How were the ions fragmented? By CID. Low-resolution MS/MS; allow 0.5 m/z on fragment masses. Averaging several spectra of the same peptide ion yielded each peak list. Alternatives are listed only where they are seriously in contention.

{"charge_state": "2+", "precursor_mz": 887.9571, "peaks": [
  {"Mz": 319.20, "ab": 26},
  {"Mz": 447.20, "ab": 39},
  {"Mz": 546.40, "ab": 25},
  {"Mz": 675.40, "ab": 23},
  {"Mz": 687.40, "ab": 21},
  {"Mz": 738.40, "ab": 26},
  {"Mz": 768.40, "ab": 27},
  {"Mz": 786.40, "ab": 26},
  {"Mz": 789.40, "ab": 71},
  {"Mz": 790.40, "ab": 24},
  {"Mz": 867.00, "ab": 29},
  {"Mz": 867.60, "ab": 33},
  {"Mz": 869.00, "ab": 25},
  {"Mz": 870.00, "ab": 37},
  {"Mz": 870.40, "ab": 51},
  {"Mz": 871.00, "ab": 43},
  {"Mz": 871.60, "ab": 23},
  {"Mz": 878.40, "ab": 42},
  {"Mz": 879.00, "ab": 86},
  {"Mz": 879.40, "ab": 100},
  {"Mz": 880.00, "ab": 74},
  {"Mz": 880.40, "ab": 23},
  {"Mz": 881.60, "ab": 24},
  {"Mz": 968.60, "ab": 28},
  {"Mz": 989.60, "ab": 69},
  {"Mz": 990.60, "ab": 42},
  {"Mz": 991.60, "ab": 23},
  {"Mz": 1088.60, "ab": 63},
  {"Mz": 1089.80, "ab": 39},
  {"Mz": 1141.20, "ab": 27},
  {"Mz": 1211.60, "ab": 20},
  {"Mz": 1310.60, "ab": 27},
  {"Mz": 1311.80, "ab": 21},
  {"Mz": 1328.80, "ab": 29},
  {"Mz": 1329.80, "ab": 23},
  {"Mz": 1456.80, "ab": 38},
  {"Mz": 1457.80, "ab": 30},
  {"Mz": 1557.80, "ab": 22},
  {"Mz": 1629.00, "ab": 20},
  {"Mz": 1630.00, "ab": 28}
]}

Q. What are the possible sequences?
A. EVEESIVVTNEVQTAK (99%)

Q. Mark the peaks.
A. 319.20 = y3 | 447.20 = y4 | 546.40 = y5 | 675.40 = y6 | 789.40 = y7 | 989.60 = y9 | 1088.60 = y10 | 687.40 = b6 | 786.40 = b7 | 1328.80 = b12 | 1456.80 = b13 | 1557.80 = b14 | 768.40 = b7-H2O | 968.60 = b9-H2O | 1211.60 = b11-H2O | 1310.60 = b12-H2O | 879.40 = prec-H2O++ | 790.40 = y7 isotope | 990.60 = y9 isotope | 1329.80 = b12 isotope | 1457.80 = b13 isotope

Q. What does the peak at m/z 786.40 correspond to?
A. The signal at m/z 786.40 corresponds to b7, namely the first 7 residues (EVEESIV), charge 1+.

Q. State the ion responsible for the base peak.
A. At m/z 879.40: prec-H2O++, corresponding to the whole peptide after loss of water.

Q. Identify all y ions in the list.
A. y3, y4, y5, y6, y7, y9 and y10.